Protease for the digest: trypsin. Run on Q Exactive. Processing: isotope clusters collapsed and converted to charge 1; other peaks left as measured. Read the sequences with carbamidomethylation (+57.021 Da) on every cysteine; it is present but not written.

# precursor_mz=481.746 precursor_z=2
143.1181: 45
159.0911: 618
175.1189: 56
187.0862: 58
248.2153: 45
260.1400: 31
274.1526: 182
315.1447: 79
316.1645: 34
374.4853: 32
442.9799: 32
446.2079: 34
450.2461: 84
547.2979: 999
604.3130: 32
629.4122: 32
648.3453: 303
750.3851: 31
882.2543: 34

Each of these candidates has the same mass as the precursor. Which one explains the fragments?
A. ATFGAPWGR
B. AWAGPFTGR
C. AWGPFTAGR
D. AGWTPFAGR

D fits best. Matched b and y ions stand at 1 for A, 1 for B, 3 for C and 6 for D.

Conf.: 0.99
Peak identities:
y5 547.30
Imm-W 159.09
y6 648.35
y5²⁺ 274.15
y4 450.25
b3 315.14
y1 175.12
y6-NH3²⁺ 316.16